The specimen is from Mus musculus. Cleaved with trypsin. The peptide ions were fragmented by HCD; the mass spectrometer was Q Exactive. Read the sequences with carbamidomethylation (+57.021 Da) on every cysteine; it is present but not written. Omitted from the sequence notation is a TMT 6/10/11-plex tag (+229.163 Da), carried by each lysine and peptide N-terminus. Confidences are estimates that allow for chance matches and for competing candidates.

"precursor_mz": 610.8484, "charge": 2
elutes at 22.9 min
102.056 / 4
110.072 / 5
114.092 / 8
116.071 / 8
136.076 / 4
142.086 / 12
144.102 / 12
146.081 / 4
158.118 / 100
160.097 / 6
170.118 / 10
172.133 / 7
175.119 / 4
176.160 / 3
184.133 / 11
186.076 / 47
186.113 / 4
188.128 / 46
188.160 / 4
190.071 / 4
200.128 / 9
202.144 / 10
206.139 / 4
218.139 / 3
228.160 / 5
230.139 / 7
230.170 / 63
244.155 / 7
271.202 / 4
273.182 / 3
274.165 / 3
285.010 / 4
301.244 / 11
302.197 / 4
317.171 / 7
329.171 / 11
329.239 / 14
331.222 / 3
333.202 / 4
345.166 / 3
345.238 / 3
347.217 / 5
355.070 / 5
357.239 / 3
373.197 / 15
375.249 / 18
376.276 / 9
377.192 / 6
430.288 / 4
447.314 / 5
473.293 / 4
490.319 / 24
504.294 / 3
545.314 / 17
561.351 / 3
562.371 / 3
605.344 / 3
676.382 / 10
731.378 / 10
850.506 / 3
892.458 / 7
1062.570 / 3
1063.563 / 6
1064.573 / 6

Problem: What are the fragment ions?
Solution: {"y(1)": 376.276, "y(2)": 490.319, "y(3)": 605.344, "y(4)": 676.382, "y(6)": 892.458, "b(1)": 329.239, "b(2)": 430.288, "b(3)": 545.314, "b(5)": 731.378, "y(2)-NH3": 473.293, "a(1)": 301.244, "cleaved tag": 230.170}

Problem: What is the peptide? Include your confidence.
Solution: VTDADNK
ID confidence: 99%

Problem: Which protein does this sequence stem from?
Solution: Titin (Ttn, A2ASS6), residues 4487 to 4493.

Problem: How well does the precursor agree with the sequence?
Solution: Using the theoretical m/z of 610.8480, one obtains an error of +0.7 ppm.

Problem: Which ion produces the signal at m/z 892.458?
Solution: Ion: y(6). m/z: 892.458. Corresponds to the last 6 residues (TDADNK), charge 1+.